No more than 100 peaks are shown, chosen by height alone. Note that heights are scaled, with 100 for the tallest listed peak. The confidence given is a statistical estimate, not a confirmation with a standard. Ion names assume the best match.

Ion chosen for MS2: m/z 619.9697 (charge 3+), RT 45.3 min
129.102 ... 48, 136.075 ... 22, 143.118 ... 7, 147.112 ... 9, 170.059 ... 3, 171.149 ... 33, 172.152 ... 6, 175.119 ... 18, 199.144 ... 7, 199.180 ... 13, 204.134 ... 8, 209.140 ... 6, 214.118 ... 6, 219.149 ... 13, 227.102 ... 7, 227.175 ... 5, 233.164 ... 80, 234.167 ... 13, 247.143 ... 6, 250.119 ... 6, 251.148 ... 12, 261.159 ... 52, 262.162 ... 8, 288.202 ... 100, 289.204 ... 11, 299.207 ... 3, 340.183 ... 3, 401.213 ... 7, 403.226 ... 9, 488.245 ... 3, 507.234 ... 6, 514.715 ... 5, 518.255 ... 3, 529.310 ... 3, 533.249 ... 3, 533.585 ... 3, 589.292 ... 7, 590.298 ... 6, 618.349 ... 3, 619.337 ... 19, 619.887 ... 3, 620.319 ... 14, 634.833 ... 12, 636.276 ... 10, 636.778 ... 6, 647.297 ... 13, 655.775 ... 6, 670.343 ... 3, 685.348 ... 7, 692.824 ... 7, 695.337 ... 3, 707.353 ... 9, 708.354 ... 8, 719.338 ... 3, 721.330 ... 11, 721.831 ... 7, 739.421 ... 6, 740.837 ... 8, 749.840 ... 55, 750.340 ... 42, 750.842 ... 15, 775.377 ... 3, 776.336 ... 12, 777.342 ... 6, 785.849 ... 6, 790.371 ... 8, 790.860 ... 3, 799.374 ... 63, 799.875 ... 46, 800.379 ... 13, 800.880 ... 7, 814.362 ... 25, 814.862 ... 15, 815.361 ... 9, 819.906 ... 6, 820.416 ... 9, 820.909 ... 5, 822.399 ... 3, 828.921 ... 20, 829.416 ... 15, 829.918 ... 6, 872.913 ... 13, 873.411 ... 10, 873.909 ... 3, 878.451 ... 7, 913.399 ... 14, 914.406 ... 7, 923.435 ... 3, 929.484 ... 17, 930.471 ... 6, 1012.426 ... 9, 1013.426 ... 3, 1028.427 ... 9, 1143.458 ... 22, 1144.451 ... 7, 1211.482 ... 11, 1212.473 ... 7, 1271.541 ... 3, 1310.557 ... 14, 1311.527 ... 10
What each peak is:
y1 175.119
internal-VGG 214.118
internal-FV-CO 219.149
a2 233.164
a2 isotope 234.167
internal-FV 247.143
b2 261.159
b2 isotope 262.162
y2 288.202
y2 isotope 289.204
internal-GLK 299.207
y3 403.226
y8++ 514.715
y4 518.255
y14+++ 533.249
y14+++ isotope 533.585
y10++ 636.276
y10++ isotope 636.778
y5 647.297
y11++ 692.824
b13-H2O++ 719.338
y12++ 721.330
y12++ isotope 721.831
y13-H2O++ 740.837
y13++ 749.840
y13++ isotope 750.340
y13++ 2nd isotope 750.842
y6 776.336
y6 isotope 777.342
b14++ 785.849
y14-H2O++ 790.371
y14-NH3++ 790.860
y14++ 799.374
y14++ isotope 799.875
y14++ 2nd isotope 800.379
y14++ 3rd isotope 800.880
y15++ 872.913
y15++ isotope 873.411
y15++ 2nd isotope 873.909
y7 913.399
y7 isotope 914.406
y8 1028.427
y9 1143.458
y9 isotope 1144.451
y10 1271.541
Potential peptides:
1) LFVGGLKDDHEEDDLR (prob. 99%)
Calculated mass: 1856.8905 Da; Mass error: -1.7 ppm; Order not shown by the fragments: none

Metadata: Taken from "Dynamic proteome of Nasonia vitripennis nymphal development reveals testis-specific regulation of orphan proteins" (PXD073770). Organism(s): Nasonia vitripennis. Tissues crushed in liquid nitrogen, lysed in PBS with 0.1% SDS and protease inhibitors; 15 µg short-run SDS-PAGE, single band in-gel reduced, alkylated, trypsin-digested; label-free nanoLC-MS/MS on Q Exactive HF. The enzyme used for digestion was trypsin. Measurements were performed with Q Exactive HF as the instrument.